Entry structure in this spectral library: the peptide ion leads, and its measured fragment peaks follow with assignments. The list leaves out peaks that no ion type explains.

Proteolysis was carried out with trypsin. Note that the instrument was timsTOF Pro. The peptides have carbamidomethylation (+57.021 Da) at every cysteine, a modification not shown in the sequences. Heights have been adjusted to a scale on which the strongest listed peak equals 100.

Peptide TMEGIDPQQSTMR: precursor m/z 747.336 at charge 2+
415.179 6 internal-EGID
419.160 19 b4
622.291 11 y5
647.260 10 b6
738.339 22 parent-18^2
830.387 6 y7-17
847.405 100 y7
962.430 40 y8
1075.512 13 y9
1132.543 35 y10
1261.584 29 y11
1374.585 13 y12-18
How sure: confident

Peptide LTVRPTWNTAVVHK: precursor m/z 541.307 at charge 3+
284.169 61 y2
357.220 17 internal-TVR
383.245 16 y3
470.305 19 b4
553.342 37 y5
640.412 42 a6
650.390 15 b6-18
651.382 16 b6-17
654.393 13 y6
668.408 67 b6
745.923 13 y13-18^2
768.432 36 y7
826.490 60 a7
854.476 9 b7
954.502 10 y8
1152.614 10 y10
1407.777 26 y12
1508.823 100 y13
How sure: confident

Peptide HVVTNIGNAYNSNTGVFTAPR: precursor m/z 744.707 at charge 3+
237.135 8 b2
336.202 5 b3
343.204 6 y3
437.248 6 b4
444.252 12 y4
533.282 5 b5-18
551.291 37 b5
573.781 5 y11-17^2
591.322 66 y5
635.811 7 b12^2
663.826 4 y12^2
664.373 31 b6
690.392 14 y6
721.396 32 b7
747.411 73 y7
807.445 5 a8
835.432 46 b8
848.461 25 y8
889.440 5 b9-17
906.476 100 b9
962.503 27 y9
972.465 5 b19-17^2
1031.522 18 y10-18
1049.533 40 y10
1052.509 5 b10-17
1069.549 16 b10
1146.559 18 y11-17
1163.579 33 y11
1308.620 8 y12-18
1309.617 15 y12-17
1326.647 17 y12
1468.691 20 b14-17
1525.707 6 b15-17
How sure: confident

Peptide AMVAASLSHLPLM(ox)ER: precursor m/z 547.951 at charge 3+
302.154 8 b3
338.177 6 internal-LSH
451.264 7 internal-LSHL
597.332 100 y5-64
599.807 4 y10^2
626.322 8 b7-18
635.323 8 y11^2
638.848 6 y12-64^2
661.330 52 y5
670.846 6 y12^2
710.414 34 y6-64
774.412 20 y6
847.475 16 y7-64
911.467 6 y7
934.501 33 y8-64
998.496 6 y8
How sure: confident